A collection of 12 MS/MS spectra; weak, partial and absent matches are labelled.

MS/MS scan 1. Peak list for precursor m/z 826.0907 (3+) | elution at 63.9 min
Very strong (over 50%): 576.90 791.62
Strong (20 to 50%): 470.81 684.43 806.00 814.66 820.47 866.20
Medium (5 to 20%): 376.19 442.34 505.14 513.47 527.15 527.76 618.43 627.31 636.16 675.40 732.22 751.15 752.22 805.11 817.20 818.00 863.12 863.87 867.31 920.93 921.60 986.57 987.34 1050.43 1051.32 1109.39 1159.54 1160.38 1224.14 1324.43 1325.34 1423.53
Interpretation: unknown
Observed mass: 2475.250 Da

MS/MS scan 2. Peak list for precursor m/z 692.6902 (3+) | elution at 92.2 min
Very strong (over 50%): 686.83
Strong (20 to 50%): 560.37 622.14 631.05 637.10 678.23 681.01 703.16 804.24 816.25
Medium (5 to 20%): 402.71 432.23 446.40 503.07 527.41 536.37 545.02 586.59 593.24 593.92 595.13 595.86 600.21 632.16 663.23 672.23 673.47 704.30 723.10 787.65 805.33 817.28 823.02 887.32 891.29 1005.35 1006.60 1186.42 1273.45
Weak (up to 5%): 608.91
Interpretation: [+229.1629]-AVC[+57.0215]MLSNT[-18.0106]TAIAEAWAR 60% / [+229.1629]-AVC[+57.0215]MLSNTT[-18.0106]AIAEAWAR 25%
Too few site-determining ions to place the modification firmly.
Observed mass: 2075.049 Da
Annotated peaks for the first candidate:
- 402.71: b5++
- 432.23: y3
- 503.07: y4
- 536.37: y10++
- 586.59: b9-H2O++ or b9-NH3++
- 593.24: y11++
- 622.14: b10-H2O++
- 631.05: b10++
- 632.16: y5
- 637.10: y12++
- 663.23: a4
- 678.23: b11-H2O++
- 686.83: parent-H2O+++
- 703.16: y6
- 704.30: y6 iso1
- 723.10: b12++
- 787.65: b13++
- 804.24: b5
- 805.33: b5 iso1
- 816.25: y7
- 817.28: y7 iso1
- 823.02: b14++
- 887.32: y8
- 891.29: b6
- 1005.35: b7

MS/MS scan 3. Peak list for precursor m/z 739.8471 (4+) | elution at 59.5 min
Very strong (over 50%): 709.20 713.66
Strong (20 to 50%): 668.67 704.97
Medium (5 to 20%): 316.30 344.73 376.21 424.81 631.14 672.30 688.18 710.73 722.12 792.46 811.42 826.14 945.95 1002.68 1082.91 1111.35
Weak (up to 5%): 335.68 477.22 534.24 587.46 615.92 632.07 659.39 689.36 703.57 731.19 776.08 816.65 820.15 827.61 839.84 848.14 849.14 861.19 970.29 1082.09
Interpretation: [+229.1629]-DMH[+57.0215]GDSEYNIMFGPDIC[+57.0215]GPGTK[+229.1629] 15% / [+229.1629]-DM[+57.0215]HGDSEYNIMFGPDIC[+57.0215]GPGTK[+229.1629] 10% / [+229.1629]-D[+57.0215]MHGDSEYNIMFGPDIC[+57.0215]GPGTK[+229.1629] 5%
Too few site-determining ions to place the modification firmly.
Observed mass: 2955.359 Da
Annotated peaks for the first candidate:
- 376.21: y1
- 424.81: y6++
- 477.22: y2
- 534.24: y3
- 631.14: y4
- 632.07: y4 iso1
- 668.67: b9++
- 688.18: y5
- 709.20: b4-H2O
- 811.42: y13++
- 848.14: y6
- 849.14: y6 iso1

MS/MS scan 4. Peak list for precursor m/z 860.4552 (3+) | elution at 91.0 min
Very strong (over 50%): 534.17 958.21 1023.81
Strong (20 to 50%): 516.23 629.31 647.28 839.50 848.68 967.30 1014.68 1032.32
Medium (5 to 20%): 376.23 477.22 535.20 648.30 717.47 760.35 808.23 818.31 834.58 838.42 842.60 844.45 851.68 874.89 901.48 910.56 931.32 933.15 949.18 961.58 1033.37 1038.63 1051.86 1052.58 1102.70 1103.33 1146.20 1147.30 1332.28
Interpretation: [+229.1629]-EIGW[+31.9898]ADVGGWTGQGGSILGTK[+229.1629] 55% / [+229.1629]-EIGWADVGGW[+31.9898]TGQGGSILGTK[+229.1629] 25%
Too few site-determining ions to place the modification firmly.
Observed mass: 2578.344 Da
Annotated peaks for the first candidate:
- 376.23: y1
- 477.22: y2
- 516.23: y3-H2O
- 534.17: y3
- 535.20: y3 iso1
- 629.31: y4-H2O
- 647.28: y4
- 648.30: y4 iso1
- 717.47: y12++ or b11++
- 760.35: y5
- 818.31: b5
- 838.42: b14++
- 901.48: b16-H2O++
- 910.56: b16++
- 933.15: b6
- 958.21: b17-H2O++
- 961.58: y8
- 967.30: b17++
- 1023.81: b18++
- 1032.32: b7
- 1033.37: b7 iso1
- 1051.86: b19++
- 1146.20: b9
- 1332.28: b10

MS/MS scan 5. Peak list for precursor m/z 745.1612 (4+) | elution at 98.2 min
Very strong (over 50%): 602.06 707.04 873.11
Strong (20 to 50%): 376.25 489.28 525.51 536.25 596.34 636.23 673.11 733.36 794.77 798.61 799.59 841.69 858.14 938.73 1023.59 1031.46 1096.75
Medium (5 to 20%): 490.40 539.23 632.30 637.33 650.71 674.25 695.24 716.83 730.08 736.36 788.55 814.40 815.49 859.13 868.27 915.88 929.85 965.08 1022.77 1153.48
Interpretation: [+229.1629]-RPLVLQLVN[+0.9840]STTEYAEFLHC[+57.0215]K[+229.1629] 90%
Mods: a TMT 6/10/11-plex tag on the N-terminus, deamidation on N9, carbamidomethylation on C20 and a TMT 6/10/11-plex tag on K21; Theoretical neutral mass: 2976.6149 Da; From protein: Dynamin-1 (Dnm1, P39053); Observed mass: 2976.616 Da
Annotated peaks:
- 376.25: y1
- 525.51: b7++
- 536.25: y2
- 596.34: b3
- 632.30: b9++
- 673.11: y3
- 674.25: y3 iso1
- 695.24: b4
- 814.40: y11++
- 841.69: b13++
- 858.14: y12++
- 868.27: b20+++
- 915.88: y13++
- 965.08: y14++
- 1096.75: b17++
- 1153.48: b18++

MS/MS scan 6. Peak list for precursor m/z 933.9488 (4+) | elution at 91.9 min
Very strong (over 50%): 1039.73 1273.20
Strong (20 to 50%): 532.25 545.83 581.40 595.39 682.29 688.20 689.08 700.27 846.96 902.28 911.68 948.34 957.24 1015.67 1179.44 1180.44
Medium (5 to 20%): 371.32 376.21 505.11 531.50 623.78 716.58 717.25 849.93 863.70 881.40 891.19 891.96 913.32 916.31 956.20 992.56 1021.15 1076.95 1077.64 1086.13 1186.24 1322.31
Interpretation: [+229.1629]-AFVH[+57.0215]WYVGEGMEEGEFSEAREDMAALEK[+229.1629] 70%
Observed mass: 3731.766 Da
Annotated peaks:
- 371.32: b4++
- 376.21: y1
- 505.11: y2
- 545.83: b6++
- 595.39: b7++
- 623.78: b8++
- 717.25: b10++
- 846.96: b12++
- 863.70: y13++
- 911.68: b13++
- 1015.67: b24+++
- 1021.15: y16++
- 1179.44: y19++
- 1186.24: b18++
- 1322.31: y22++

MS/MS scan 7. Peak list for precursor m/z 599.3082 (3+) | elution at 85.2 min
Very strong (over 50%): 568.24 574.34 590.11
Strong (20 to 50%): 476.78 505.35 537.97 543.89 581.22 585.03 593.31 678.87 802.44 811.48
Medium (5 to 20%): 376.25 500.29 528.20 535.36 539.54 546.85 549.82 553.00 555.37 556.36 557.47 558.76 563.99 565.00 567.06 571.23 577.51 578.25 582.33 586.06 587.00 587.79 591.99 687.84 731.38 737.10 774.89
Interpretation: [+229.1629]-GPAVGIDLGTTYSC[+57.0215]VG 60%
Observed mass: 1794.903 Da
Annotated peaks:
- 476.78: b8++
- 505.35: b9++
- 687.84: b12++
- 731.38: b13++
- 802.44: b14-H2O++
- 811.48: b14++ or a7

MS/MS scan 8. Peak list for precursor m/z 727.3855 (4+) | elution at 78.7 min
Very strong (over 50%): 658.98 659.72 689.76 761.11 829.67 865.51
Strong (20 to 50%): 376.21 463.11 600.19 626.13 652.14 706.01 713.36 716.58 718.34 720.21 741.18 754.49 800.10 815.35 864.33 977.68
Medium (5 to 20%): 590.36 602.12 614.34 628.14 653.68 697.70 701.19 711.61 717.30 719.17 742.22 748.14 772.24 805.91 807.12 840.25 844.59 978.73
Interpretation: [+229.1629]-FNNFSLNLNTN[+0.9840]HGHILVDYSK[+229.1629] 45% / [+229.1629]-FNNFSLNLN[+0.9840]TNHGHILVDYSK[+229.1629] 30% / [+229.1629]-FN[+0.9840]NFSLNLNTNHGHILVDYSK[+229.1629] 5% / [+229.1629]-FNN[+0.9840]FSLNLNTNHGHILVDYSK[+229.1629] 5%
Too few site-determining ions to place the modification firmly.
Observed mass: 2905.513 Da
Annotated peaks for the first candidate:
- 376.21: y1
- 463.11: y2
- 614.34: y14+++ or b14+++
- 626.13: y3
- 652.14: b15+++ or y15+++
- 689.76: b16+++
- 697.70: b10++
- 741.18: y4
- 742.22: y4 iso1
- 761.11: b18+++
- 807.12: y12++
- 840.25: y5
- 864.33: y13++
- 977.68: b15++ or y15++

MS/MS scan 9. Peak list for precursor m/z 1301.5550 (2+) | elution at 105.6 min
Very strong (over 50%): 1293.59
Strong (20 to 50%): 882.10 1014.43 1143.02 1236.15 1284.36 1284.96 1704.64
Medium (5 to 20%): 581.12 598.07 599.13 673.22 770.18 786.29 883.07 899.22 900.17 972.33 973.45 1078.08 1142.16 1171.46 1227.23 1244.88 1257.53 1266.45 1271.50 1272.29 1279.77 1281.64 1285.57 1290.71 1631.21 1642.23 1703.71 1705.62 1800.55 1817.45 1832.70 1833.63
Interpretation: [+229.1629]-DNLTLWTSENQGDEGDAGEGEN + a sodium ion in place of a proton (+21.982 Da) (site open) 40%
Observed mass: 2601.095 Da
Annotated peaks:
- 581.12: y6-NH3
- 598.07: y6
- 599.13: y6 iso1
- 673.22: b4
- 770.18: y8
- 786.29: b5
- 882.10: y9-NH3
- 883.07: y9-NH3 iso1
- 899.22: y9
- 900.17: y9 iso1
- 972.33: b6
- 973.45: b6 iso1
- 1014.43: y10
- 1271.50: b9-H2O
- 1272.29: b9-NH3
- 1703.71: b13
- 1832.70: b14

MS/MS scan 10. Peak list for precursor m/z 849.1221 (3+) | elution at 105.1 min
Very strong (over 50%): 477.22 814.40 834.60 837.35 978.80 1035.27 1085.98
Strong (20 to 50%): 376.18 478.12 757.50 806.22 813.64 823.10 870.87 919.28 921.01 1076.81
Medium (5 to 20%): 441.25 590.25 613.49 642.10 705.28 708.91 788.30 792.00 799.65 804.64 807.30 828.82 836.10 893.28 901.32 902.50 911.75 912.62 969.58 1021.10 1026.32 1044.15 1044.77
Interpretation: unassigned
Observed mass: 2544.344 Da

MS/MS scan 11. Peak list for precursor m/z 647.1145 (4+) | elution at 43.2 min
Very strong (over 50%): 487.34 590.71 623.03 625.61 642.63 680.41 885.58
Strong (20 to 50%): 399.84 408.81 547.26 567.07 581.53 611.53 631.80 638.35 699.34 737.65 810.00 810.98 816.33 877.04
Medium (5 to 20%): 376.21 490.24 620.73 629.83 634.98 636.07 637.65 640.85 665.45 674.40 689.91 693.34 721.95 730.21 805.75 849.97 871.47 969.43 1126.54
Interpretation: [+229.1629]-SRPIWYVGRDPAAAPATGNK[+229.1629] 99%
Mods: a TMT 6/10/11-plex tag on the N-terminus and a TMT 6/10/11-plex tag on K20; Theoretical neutral mass: 2584.4280 Da; From protein: 2-oxoglutarate dehydrogenase-like, mitochondrial (Ogdhl, E9Q7L0); Observed mass: 2584.429 Da; Peptide ends: one end was not made by the enzyme
Annotated peaks:
- 376.21: y1
- 408.81: y6++
- 487.34: b10+++
- 490.24: y2
- 547.26: y3
- 590.71: b14+++
- 623.03: b15+++
- 642.63: parent-H2O++++
- 665.45: b4-H2O
- 680.41: b17+++
- 737.65: b19+++
- 816.33: y6
- 849.97: b13++ or y15-H2O++
- 885.58: b14++
- 969.43: b16++

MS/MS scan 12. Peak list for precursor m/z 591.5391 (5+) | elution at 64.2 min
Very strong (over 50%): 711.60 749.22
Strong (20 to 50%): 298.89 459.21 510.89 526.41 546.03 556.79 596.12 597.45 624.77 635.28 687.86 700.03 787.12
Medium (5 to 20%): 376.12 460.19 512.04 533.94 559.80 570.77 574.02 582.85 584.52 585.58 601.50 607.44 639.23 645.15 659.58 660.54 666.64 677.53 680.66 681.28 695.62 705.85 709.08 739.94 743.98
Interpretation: [+229.1629]-QTTSN[-17.0265]LGHLNK[+229.1629]PSIQALIHGLNR 40% / [+229.1629]-Q[-17.0265]TTSNLGHLNK[+229.1629]PSIQALIHGLNR 25%
Too few site-determining ions to place the modification firmly.
Observed mass: 2952.659 Da
Annotated peaks for the first candidate:
- 459.21: y4 or b2
- 526.41: b8++
- 546.03: b11+++
- 582.85: b9++
- 596.12: y5
- 597.45: y14+++
- 607.44: b13+++
- 635.28: y15+++
- 645.15: b14+++
- 659.58: y12++
- 687.86: b15+++
- 709.08: y6
- 711.60: b16+++
- 749.22: b17+++

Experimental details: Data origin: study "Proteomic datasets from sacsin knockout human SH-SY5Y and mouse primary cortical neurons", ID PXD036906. organism=Mus musculus. Lysates acetone precipitated, reduced, alkylated, trypsin digested, TMT labelled and mixed, high pH reversed-phase fractionated into 24 concatenated fractions; nanoLC C18 on Orbitrap Fusion Lumos in SPS-MS3 mode. Proteins were proteolysed with trypsin. Ions fragmented via CID. The fragment scans are low resolution (about ±0.5 m/z).